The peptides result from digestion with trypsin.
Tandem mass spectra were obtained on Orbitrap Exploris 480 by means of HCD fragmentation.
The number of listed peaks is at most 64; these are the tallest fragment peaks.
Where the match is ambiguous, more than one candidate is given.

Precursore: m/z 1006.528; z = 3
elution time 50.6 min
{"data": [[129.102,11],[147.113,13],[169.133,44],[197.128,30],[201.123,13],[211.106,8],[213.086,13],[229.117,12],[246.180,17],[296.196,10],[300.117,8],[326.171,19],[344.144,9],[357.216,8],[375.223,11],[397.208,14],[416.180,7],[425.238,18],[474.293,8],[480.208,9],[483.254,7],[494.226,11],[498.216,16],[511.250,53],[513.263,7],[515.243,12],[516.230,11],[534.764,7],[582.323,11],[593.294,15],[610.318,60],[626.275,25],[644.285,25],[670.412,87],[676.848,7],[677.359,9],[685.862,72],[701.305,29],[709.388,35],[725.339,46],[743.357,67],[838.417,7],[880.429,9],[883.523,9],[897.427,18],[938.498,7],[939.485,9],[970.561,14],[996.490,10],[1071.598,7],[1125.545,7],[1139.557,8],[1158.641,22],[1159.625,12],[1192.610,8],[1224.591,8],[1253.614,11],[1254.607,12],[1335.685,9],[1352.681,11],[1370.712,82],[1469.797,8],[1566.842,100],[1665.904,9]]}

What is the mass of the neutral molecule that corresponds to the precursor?
3016.562 Da = 3 × (m/z − 1.00728).

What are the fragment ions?
1566.84 = y15+, 670.41 = y6+, 1370.71 = y13+, 685.86 = y13++, 743.36 = b7+, 610.32 = int PVEANV, 511.25 = int PVEAN, 725.34 = b7-H2O+, 169.13 = int VP-CO, 197.13 = int VP, 626.28 = b6-H2O+, 644.29 = b6+, 1158.64 = y11+, 326.17 = int PVE, 425.24 = int VPVE, 246.18 = y2+, 498.22 = b5-H2O+, 970.56 = y9+, 397.21 = int PVEA, 213.09 = int PD, 201.12 = a2+, 147.11 = y1+, 229.12 = b2+, 1254.61 = b12+ M+1, 1352.68 = b13+, 375.22 = y3+, 129.10 = y1-H2O+, 516.23 = b5+, 1253.61 = b12+, 296.20 = int VPV, 939.49 = b9+, 1665.90 = y16+, 677.36 = y13-NH3++, 883.52 = y8+, 344.14 = b3+, 1139.56 = b11+, 357.22 = y3-H2O+, 300.12 = int PDS, 474.29 = y4+, 1469.80 = y14+, 211.11 = b2-H2O+, 676.85 = y13-H2O++, 1071.60 = y10+, 416.18 = int DATQ

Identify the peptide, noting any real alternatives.
  EVDATQVPVEANVVPVPDSTSNVPVVEVK (firm)

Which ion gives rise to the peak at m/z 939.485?
The peak at m/z 939.485 is assigned to b9+, which represents the first 9 residues (EVDATQVPV), charge 1+.